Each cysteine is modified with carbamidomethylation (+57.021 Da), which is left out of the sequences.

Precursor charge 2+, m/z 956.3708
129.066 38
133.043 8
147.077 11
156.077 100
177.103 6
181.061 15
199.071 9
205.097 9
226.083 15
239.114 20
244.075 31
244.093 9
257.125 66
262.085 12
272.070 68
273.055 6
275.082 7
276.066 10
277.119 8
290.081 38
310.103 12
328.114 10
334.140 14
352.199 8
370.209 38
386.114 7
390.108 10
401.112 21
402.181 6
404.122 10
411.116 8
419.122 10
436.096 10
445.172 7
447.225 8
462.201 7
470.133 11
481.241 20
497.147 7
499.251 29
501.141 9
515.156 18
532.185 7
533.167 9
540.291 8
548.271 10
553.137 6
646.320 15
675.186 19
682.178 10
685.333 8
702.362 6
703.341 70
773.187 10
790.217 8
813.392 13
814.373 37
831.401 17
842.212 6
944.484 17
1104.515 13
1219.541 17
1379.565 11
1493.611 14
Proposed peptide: ECENCDCLQGFQ[+0.9840]LTH (0.99)
Modifications: deamidation on Q12
Molecular formula: C76H114N22O30S3
Monoisotopic mass: 1910.7233 Da
Mass error: +1.9 ppm
Share of listed intensity explained: 78%
Bonds covered: 13 of 14
Protein match: Tubulin beta-3 chain (TUBB3, Q13509)
Residues: 123-137
Order not fixed by the main ion series: E1-C2
Ions assigned:
133.043  Imm-C(cam)
156.077  y1
177.103  internal-GF-CO
205.097  internal-GF
226.083  internal-EN-H2O
239.114  y2-H2O
244.093  internal-EN
257.125  y2
262.085  a2
272.070  b2-H2O
275.082  internal-NC
276.066  internal-CD
277.119  internal-FQ[+0.9840]
290.081  b2
334.140  internal-GFQ[+0.9840]
352.199  y3-H2O
370.209  y3
386.114  internal-CEN-H2O
390.108  internal-NCD
401.112  b3-H2O
402.181  internal-CLQ
404.122  internal-CEN
419.122  b3
436.096  internal-CDC
447.225  internal-GFQ[+0.9840]L
462.201  internal-QGFQ[+0.9840]
481.241  y4-H2O
499.251  y4
515.156  b4-H2O
533.167  b4
646.320  y5
675.186  b5-H2O
685.333  y6-H2O
703.341  y6
790.217  b6-H2O
813.392  y7-H2O
814.373  y7-NH3
831.401  y7
944.484  y8
1104.515  y9
1219.541  y10
1379.565  y11
1493.611  y12

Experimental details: The analysed material came from Homo sapiens. Conditions of this sample: clinical group: histologically normal; time: fetal; material: brain; extract: basic reversed-phase peptide fractionation; method: basic reversed-phase fractionation, LTQ Orbitrap Elite; fraction: 12. Fragmentation type: HCD.